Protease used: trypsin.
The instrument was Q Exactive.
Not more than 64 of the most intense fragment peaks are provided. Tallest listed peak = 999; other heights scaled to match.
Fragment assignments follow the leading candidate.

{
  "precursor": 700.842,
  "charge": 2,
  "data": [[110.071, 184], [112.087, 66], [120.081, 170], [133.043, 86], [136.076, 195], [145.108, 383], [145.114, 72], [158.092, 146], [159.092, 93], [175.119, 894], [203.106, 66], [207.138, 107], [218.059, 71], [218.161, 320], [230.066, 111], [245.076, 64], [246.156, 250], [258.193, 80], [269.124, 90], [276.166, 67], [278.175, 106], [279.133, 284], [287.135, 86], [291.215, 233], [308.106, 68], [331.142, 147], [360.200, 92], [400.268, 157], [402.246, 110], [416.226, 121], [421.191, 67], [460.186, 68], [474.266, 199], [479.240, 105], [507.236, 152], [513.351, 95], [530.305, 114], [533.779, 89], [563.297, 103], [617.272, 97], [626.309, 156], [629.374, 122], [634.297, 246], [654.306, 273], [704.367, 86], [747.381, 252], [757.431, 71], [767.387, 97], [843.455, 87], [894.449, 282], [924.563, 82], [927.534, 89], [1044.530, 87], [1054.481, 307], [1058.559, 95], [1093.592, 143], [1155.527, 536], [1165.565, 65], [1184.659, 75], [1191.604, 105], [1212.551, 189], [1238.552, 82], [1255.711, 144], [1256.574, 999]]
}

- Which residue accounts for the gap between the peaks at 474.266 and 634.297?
  That is a gap of 160.031, so it matches cysteine (C) with carbamidomethylation (residue mass 160.031).

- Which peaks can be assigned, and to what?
  175.12  y1 +R
474.27  y4 +GLE
634.30  y5 +C(cam)
747.38  y6 +I
894.45  y7 +F
1054.48  y8 +C(cam)
1155.53  y9 +T
246.16  b1 +(itraq4)-T
507.24  b3 +TC(cam)
654.31  b4 +F
767.39  b5 +I
158.09  y1-NH3
287.14  y2-NH3
617.27  y5-NH3
218.16  a1
479.24  a3
626.31  a4
218.06  int. C(cam)G
308.11  int. C(cam)F
331.14  int. IC(cam)G
421.19  int. C(cam)FI
460.19  int. C(cam)GLE
112.09  imm(R-NH3)
120.08  imm(F)
133.04  imm(C(cam))
145.11  whole tag

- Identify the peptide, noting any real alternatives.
  (itraq4)-TTC(cam)FIC(cam)GLER, secure, 99%

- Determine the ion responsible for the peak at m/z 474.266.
  m/z 474.266 corresponds to y4, i.e. the last 4 residues (GLER), charge 1+.

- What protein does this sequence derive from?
  Inositol 1,4,5-trisphosphate-gated calcium channel ITPR1 (Itpr1, P11881), residues 2608 to 2617; it is shared, with other genes numbering 2.

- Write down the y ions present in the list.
  y1, y4, y5, y6, y7, y8 and y9.